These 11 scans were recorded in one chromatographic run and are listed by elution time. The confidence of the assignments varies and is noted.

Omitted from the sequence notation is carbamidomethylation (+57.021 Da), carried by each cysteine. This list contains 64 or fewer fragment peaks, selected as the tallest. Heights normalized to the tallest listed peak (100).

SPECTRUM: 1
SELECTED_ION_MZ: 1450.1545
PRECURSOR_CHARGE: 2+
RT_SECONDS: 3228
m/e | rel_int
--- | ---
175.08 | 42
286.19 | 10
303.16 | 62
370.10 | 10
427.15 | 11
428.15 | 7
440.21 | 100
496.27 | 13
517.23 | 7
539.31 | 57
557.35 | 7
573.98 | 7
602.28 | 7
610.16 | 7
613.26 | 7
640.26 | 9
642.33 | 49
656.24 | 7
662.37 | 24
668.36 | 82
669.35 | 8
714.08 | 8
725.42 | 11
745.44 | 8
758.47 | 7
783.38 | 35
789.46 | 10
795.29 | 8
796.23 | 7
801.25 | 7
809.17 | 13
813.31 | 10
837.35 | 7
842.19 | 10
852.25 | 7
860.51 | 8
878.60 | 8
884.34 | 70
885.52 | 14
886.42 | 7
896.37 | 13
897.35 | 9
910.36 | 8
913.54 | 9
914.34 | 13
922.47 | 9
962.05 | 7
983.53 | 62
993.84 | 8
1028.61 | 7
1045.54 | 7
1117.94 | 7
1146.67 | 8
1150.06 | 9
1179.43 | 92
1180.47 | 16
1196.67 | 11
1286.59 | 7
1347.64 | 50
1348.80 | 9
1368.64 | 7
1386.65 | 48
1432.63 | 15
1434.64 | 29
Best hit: VGNGDTGPNTGGM[Oxidation]GAYSPAPVVTDEVHQR
Estimated probability: 90%
Close rivals: none found
Chemical formula: C120H187N37O45S
Calculated mass: 2898.3202 Da
Order not fixed by the main ion series: V1-G4, D5-G7, P8-T10, G11-Y16, P18-A19, P20-V21
Marked peaks: 175.08 y1, 303.16 y2, 440.21 y3, 539.31 y4, 668.36 y5, 783.38 y6, 884.34 y7, 983.53 y8, 1179.43 y10, 1347.64 y12, 1434.64 y13, 993.84 y19²⁺, 1150.06 y22²⁺, 1286.59 y25²⁺, 913.54 b10, 286.19 y2-NH3, 795.29 b9-NH3, 896.37 b10-NH3, 669.35 y5 M+1, 885.52 y7 M+1, 897.35 b10-NH3 M+1, 1180.47 y10 M+1, 1348.80 y12 M+1

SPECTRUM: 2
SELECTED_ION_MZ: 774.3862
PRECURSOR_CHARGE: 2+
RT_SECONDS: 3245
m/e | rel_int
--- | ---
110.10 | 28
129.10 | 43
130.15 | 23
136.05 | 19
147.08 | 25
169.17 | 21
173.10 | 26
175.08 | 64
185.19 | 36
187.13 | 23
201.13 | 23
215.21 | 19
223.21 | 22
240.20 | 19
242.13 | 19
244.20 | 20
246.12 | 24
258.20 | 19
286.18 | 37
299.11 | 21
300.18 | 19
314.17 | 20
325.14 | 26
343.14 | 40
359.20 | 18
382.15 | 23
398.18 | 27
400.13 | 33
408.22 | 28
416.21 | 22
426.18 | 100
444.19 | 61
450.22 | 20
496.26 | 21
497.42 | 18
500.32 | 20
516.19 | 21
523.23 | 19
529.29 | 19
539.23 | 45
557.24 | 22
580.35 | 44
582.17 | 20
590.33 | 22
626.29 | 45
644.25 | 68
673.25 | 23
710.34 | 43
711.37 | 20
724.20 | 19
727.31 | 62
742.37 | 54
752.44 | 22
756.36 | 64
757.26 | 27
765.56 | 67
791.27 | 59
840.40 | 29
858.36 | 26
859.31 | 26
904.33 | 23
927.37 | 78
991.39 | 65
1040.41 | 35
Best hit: [Delta:H(2)C(2)]-TGTGTLSIFGHQM[Oxidation]R
Estimated probability: 90%
Close rivals: none found
Calculated mass: 1546.7562 Da
Order not fixed by the main ion series: T1-G2, F9-H11, Q12-M13
Marked peaks: 175.08 y1, 450.22 y3, 791.27 y6, 904.33 y7, 991.39 y8, 496.26 y8²⁺, 185.19 b2, 286.18 b3, 343.14 b4, 444.19 b5, 557.24 b6, 325.14 b4-H2O, 426.18 b5-H2O, 539.23 b6-H2O, 258.20 a3, 416.21 a5, 529.29 a6, 626.29 y5-H2O or b7-H2O, 644.25 y5 or b7, 765.56 precursor-H2O²⁺, 110.10 Imm-H

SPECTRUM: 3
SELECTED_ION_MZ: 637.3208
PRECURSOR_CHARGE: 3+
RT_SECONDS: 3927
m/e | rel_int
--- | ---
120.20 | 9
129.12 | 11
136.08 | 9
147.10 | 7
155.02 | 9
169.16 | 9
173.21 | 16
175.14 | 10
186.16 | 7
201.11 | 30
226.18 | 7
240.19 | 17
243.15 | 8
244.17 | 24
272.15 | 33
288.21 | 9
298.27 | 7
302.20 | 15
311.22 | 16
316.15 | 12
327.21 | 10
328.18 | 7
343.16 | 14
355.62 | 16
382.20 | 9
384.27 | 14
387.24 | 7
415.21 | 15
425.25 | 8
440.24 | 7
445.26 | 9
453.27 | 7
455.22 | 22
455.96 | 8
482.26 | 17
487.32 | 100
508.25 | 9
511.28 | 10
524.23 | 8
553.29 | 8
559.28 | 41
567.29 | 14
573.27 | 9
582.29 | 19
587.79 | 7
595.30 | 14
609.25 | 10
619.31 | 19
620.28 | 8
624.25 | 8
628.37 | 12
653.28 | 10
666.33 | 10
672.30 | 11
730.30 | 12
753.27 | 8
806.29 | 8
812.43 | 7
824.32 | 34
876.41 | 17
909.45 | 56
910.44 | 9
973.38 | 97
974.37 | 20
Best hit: AEAAPAAAGGGIPGM[Oxidation]LPW[Dioxidation]PK
Estimated probability: 90%
Close rivals: none found
Chemical formula: C85H132N22O26S
Calculated mass: 1908.9404 Da
Order not fixed by the main ion series: A1-E2, G14-M15, P17-W18
Marked peaks: 147.10 y1, 244.17 y2, 559.28 y4, 672.30 y5, 876.41 y7, 973.38 y8, 487.32 y8²⁺, 201.11 b2, 272.15 b3, 343.16 b4, 440.24 b5, 511.28 b6, 582.29 b7, 653.28 b8, 384.27 b10²⁺, 824.32 b11, 129.12 y1-H2O, 226.18 y2-H2O, 806.29 b11-H2O, 974.37 y8 M+1

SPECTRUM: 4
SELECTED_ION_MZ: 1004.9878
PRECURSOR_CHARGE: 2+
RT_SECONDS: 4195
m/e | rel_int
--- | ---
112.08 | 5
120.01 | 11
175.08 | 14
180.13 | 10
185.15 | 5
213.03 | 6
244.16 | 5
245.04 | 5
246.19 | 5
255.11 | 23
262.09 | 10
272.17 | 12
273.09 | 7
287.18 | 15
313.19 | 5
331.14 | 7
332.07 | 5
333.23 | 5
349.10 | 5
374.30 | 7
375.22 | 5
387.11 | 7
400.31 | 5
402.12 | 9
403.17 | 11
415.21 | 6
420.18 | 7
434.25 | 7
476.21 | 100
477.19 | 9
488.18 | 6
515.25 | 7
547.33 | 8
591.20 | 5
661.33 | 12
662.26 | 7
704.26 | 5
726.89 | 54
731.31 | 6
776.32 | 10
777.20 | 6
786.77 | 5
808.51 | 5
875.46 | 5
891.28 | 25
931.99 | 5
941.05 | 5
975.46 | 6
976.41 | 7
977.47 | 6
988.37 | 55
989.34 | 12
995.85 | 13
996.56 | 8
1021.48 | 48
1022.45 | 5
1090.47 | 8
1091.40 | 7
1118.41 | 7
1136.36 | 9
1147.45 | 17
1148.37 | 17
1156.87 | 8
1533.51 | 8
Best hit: IAQEDCRN[Deamidated]GFLLDGFPR
Estimated probability: 90%
Close rivals: none found
Chemical formula: C87H133N25O28S
Calculated mass: 2007.9473 Da
Order not fixed by the main ion series: I1-A2, E4-D5, C6-R7, G9-L11, G14-F15
Marked peaks: 175.08 y1, 272.17 y2, 476.21 y4, 591.20 y5, 704.26 y6, 1021.48 y9, 1136.36 y10, 726.89 y12²⁺, 185.15 b2, 313.19 b3, 988.37 b8, 1533.51 b13, 255.11 y2-NH3, 402.12 y3-NH3, 995.85 precursor-H2O²⁺, 120.01 Imm-F, 477.19 y4 M+1, 989.34 b8 M+1, 1022.45 y9 M+1

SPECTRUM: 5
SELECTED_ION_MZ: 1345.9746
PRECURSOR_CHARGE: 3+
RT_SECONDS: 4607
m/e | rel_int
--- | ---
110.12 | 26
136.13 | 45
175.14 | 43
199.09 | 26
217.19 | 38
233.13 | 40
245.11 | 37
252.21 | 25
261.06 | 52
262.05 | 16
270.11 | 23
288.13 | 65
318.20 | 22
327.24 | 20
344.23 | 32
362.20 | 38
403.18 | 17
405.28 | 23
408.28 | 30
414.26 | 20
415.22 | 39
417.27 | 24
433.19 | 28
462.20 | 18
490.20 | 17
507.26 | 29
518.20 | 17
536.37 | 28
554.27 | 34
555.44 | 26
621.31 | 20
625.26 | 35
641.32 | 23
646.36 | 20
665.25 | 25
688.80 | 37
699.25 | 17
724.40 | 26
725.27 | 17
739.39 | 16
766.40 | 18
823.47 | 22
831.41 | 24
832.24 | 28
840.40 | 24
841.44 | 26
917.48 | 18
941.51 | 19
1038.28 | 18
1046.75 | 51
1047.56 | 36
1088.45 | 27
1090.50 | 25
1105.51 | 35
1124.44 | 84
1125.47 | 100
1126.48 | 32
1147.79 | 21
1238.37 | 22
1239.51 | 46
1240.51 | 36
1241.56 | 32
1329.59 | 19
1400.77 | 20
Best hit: YPTAGSSSASEAQPFYVNSPYGITLAHN[Deamidated]GNLTNAHELR
Estimated probability: 80%
Close rivals: YPTAGSSSASEAQPFYVNSPYGITLAHNGN[Deamidated]LTNAHELR (10%)
Marked peaks, taking the likeliest candidate: 175.14 y1, 288.13 y2, 417.27 y3, 554.27 y4, 625.26 y5, 739.39 y6, 840.40 y7, 1124.44 y10, 1239.51 y11, 688.80 y12²⁺, 724.40 y13²⁺, 831.41 y15²⁺, 1046.75 y19²⁺, 261.06 b2, 362.20 b3, 433.19 b4, 217.19 b4²⁺, 490.20 b5, 1038.28 b11, 1238.37 b24²⁺, 270.11 y2-H2O, 233.13 a2, 462.20 a5, 110.12 Imm-H, 136.13 Imm-Y, 1240.51 y11 M+1

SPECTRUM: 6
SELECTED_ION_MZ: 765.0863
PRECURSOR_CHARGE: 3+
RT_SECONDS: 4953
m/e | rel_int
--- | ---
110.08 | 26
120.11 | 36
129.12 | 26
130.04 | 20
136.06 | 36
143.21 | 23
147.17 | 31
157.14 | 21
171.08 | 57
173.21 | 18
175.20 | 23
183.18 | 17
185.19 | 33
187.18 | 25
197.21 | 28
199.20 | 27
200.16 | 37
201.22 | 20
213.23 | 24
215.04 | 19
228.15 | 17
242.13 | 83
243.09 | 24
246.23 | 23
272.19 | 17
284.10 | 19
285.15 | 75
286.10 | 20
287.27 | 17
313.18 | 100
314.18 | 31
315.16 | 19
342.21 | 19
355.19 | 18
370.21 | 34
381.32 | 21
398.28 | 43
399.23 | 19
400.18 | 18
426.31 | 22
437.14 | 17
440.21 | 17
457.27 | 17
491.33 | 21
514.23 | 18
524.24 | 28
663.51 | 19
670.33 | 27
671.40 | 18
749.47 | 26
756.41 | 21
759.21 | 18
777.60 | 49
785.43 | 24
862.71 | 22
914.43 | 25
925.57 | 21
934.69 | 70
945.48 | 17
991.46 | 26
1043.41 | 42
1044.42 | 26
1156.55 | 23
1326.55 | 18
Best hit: IGAAIGSGIGGLGLIEEN[Deamidated]HSSLVK
Estimated probability: 90%
Close rivals: none found
Chemical formula: C100H169N27O34
Calculated mass: 2292.2325 Da
Order not fixed by the main ion series: I1-G2, G6-S7, G8-I9, G10-L12, G13-L14, H19-L22
Marked peaks: 147.17 y1, 246.23 y2, 670.33 y6, 785.43 y7, 914.43 y8, 1043.41 y9, 1156.55 y10, 1326.55 y12, 777.60 y15²⁺, 862.71 y17²⁺, 934.69 y19²⁺, 991.46 y20²⁺, 171.08 b2, 242.13 b3, 313.18 b4, 426.31 b5, 129.12 y1-H2O, 228.15 y2-H2O, 342.21 y3-NH3, 925.57 y19-H2O²⁺, 285.15 a4, 398.28 a5, 759.21 precursor-H2O³⁺, 110.08 Imm-H, 1044.42 y9 M+1

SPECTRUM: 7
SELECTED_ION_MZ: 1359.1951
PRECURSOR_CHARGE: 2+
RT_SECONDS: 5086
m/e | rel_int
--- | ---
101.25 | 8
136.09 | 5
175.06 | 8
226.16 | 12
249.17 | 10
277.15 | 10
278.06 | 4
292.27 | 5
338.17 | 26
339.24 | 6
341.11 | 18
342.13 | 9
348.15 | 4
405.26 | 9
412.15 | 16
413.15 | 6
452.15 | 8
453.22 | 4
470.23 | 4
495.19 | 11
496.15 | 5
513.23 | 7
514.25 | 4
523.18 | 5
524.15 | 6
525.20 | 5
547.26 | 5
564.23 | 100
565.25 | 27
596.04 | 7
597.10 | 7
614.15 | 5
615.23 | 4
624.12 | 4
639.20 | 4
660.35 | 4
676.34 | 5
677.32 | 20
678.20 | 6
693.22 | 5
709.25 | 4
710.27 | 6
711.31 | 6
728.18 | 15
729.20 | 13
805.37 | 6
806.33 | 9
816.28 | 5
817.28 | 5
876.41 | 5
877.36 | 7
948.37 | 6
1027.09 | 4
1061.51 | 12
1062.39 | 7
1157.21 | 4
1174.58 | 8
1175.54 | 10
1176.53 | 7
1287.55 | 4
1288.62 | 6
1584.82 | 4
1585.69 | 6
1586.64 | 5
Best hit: LYQPQDATTNPSLILNAAQ[Deamidated]IPEYR
Estimated probability: 45%
Close rivals: LYQPQ[Deamidated]DATTNPSLILNAAQIPEYR (25%); LYQPQDATTN[Deamidated]PSLILNAAQIPEYR (10%); LYQPQDATTNPSLILN[Deamidated]AAQIPEYR (10%)
Marked peaks, taking the likeliest candidate: 175.06 y1, 338.17 y2, 564.23 y4, 677.32 y5, 806.33 y6, 877.36 y7, 948.37 y8, 1175.54 y10, 1288.62 y11, 1585.69 y14, 1157.21 y21²⁺, 277.15 b2, 405.26 b3, 816.28 b7, 547.26 y4-NH3, 660.35 y5-NH3, 728.18 b6-NH3, 249.17 a2, 136.09 Imm-Y, 565.25 y4 M+1, 678.20 y5 M+1, 1176.53 y10 M+1, 1586.64 y14 M+1

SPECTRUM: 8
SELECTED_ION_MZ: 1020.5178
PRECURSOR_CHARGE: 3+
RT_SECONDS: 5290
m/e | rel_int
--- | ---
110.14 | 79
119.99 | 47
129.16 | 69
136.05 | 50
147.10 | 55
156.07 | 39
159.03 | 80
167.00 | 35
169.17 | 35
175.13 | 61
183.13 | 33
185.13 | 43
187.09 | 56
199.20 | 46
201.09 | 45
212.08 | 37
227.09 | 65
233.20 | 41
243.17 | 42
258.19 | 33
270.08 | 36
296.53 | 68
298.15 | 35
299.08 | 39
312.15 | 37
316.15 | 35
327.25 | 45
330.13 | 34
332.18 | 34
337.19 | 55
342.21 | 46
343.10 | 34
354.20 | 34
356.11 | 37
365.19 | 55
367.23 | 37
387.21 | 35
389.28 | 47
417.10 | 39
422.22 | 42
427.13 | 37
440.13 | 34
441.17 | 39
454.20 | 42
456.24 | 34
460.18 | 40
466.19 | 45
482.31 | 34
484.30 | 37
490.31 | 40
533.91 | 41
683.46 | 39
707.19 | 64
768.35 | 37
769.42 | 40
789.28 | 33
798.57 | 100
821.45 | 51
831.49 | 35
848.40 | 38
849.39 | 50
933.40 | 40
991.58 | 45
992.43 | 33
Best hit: GLGHTGGTLDKLEAIPGFDIFPDDNRFR as its M+1 isotope
Estimated probability: 45%
Close rivals: other (55%)
Marked peaks: 175.13 y1, 707.19 y5, 365.19 b4, 466.19 b5, 110.14 Imm-H, 119.99 Imm-F

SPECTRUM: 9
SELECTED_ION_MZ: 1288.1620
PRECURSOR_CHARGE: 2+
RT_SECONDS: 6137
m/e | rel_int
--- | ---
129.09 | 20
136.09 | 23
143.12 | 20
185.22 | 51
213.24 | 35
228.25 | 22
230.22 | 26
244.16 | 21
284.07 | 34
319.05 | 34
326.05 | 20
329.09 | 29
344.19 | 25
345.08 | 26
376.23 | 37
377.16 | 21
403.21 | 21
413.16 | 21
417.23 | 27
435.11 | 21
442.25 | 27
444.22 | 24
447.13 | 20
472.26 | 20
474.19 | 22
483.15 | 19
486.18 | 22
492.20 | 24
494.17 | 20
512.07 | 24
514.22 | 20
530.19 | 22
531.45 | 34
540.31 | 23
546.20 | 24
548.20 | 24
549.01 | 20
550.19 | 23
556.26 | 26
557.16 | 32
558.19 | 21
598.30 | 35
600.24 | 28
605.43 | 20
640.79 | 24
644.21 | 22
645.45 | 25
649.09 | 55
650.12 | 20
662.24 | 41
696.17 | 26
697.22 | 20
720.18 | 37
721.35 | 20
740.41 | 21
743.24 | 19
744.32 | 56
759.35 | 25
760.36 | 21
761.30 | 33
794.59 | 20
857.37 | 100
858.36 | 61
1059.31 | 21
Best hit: VINDN[Deamidated]FGIIEGLMTTVHATTATQK
Estimated probability: 55%
Close rivals: VINDNFGIIEGLMTTVHATTATQK as its M+1 isotope (30%); VIN[Deamidated]DNFGIIEGLMTTVHATTATQK (5%)
Marked peaks, taking the likeliest candidate: 376.23 y3, 447.13 y4, 548.20 y5, 649.09 y6, 720.18 y7, 857.37 y8, 645.45 y12²⁺, 213.24 b2, 442.25 b4, 557.16 b5, 761.30 b7, 129.09 y1-H2O, 530.19 y5-H2O, 540.31 b5-NH3, 743.24 b7-H2O, 744.32 b7-NH3, 185.22 a2, 650.12 y6 M+1, 721.35 y7 M+1, 858.36 y8 M+1

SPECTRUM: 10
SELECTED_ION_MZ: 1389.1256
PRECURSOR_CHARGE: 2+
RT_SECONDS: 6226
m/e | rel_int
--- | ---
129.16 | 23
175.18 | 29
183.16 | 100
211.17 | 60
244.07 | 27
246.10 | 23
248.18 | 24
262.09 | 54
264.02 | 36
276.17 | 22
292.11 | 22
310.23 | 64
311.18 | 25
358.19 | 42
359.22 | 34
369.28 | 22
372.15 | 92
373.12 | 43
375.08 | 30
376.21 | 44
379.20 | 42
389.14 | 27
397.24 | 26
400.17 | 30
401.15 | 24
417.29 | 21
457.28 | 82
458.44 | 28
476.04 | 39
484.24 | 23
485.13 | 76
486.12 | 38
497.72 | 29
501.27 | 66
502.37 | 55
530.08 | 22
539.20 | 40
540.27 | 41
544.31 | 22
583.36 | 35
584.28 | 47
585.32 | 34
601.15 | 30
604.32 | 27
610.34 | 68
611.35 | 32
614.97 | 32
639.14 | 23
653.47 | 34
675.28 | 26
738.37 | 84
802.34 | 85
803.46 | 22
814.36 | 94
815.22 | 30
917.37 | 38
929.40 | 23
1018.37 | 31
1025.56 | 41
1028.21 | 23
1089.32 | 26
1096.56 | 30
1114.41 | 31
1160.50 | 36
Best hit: not identified

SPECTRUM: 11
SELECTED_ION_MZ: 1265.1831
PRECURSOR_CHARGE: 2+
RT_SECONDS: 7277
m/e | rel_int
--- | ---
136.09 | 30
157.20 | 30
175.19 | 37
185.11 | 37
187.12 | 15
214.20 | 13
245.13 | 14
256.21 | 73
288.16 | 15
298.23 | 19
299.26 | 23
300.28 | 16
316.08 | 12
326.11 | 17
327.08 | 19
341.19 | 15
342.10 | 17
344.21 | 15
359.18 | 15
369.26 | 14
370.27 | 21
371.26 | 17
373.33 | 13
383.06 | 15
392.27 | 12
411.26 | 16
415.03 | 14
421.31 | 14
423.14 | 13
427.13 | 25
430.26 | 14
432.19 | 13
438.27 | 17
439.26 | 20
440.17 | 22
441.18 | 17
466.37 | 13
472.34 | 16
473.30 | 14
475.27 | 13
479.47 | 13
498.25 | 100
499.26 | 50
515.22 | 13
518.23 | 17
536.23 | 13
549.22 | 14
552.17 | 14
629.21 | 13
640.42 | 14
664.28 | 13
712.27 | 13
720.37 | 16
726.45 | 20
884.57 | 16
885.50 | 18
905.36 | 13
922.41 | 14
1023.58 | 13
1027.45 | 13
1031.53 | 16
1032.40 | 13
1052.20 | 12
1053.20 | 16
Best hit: ALAINPDILLM[Oxidation]DEAFSALDPLIR as its M+2 isotope
Estimated probability: 75%
Close rivals: other (25%)
Marked peaks: 175.19 y1, 288.16 y2, 498.25 y4, 726.45 y6, 884.57 y8, 1031.53 y9, 185.11 b2, 256.21 b3, 369.26 b4, 466.37 b5-NH3, 341.19 a4, 157.20 a2 or y1-H2O, 1032.40 y9 M+1

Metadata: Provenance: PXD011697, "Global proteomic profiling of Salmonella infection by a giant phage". The material is from Salmonella phage SPN3US. Proteins were subjected to digestion with trypsin. Instrument | Orbitrap Fusion Lumos. Fragment tolerance: 0.5 m/z.